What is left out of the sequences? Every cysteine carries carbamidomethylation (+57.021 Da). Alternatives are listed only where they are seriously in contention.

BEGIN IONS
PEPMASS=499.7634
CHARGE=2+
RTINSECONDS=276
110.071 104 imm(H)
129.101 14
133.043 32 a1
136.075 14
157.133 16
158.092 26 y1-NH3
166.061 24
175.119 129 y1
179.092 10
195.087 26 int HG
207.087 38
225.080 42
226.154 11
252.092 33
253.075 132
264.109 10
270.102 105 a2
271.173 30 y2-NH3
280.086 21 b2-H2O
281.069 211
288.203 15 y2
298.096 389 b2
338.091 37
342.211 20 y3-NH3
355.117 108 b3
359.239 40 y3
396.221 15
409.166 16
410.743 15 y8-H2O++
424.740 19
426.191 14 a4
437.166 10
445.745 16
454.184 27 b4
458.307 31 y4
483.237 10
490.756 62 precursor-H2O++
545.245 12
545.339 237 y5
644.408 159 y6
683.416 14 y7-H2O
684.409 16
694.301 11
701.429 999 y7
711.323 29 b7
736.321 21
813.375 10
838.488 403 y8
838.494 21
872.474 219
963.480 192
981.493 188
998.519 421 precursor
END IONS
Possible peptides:
1) CHGVSVALR (99%)
PTMs: only the fixed ones
Monoisotopic mass: 997.5127 Da
Matched intensity: 72%
Backbone bonds with an ion: 8 of 8
Neutral mass: 997.512 Da
Residues the ladder does not order: none

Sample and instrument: Experimental condition: material: cells. The digestion used trypsin. The instrument used was Orbitrap Fusion Lumos.